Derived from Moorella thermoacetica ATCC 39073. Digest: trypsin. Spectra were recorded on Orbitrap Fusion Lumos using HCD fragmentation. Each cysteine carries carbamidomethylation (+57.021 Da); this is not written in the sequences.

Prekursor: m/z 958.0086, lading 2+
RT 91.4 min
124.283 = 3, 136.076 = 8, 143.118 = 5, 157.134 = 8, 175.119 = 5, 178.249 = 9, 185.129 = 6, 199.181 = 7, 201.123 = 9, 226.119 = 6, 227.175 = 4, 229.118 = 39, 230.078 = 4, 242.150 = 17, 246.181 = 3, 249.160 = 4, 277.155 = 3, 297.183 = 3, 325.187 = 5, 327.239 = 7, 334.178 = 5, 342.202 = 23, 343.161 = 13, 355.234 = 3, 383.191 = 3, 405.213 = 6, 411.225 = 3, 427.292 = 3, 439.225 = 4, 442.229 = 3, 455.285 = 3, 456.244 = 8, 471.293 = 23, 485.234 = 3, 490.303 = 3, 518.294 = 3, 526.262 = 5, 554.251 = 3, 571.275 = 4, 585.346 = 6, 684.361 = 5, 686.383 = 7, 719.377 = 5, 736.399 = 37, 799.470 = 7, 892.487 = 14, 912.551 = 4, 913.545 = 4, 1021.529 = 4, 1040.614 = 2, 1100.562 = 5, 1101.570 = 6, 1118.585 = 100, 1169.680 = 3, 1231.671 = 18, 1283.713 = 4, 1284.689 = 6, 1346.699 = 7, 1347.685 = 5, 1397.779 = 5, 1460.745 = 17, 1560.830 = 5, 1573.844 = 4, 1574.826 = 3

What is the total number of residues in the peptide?
Number of residues: 17.

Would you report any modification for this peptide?
No, nothing to report.

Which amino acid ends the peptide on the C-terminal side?
R = arginine.

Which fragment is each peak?
136.076 (immonium Y); 175.119 (y1); 199.181 (int LI-CO); 201.123 (a2); 227.175 (int LI); 229.118 (b2); 230.078 (int ND); 342.202 (b3); 343.161 (int IND); 383.191 (int PEGV); 427.292 (a4); 439.225 (y3); 455.285 (b4); 456.244 (int LIND); 526.262 (y4); 684.361 (b6); 719.377 (y6-NH3); 736.399 (y6); 892.487 (y8); 1021.529 (y9); 1100.562 (y10-H2O); 1101.570 (y10-NH3); 1118.585 (y10); 1231.671 (y11); 1346.699 (y12); 1460.745 (y13); 1560.830 (b15-NH3); 1573.844 (y14)

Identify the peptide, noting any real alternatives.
{"VELINDLPEGVPISTYR": 0.99}
Further peaks fit a co-eluting peptide: AIGIYLDQQLLTNPQVK (2+), giving 185.129 (b2); 242.150 (b3); 246.181 (y2); 355.234 (b4); 471.293 (y4); 518.294 (b5); 686.383 (y6); 799.470 (y7); 912.551 (y8); 1040.614 (y9)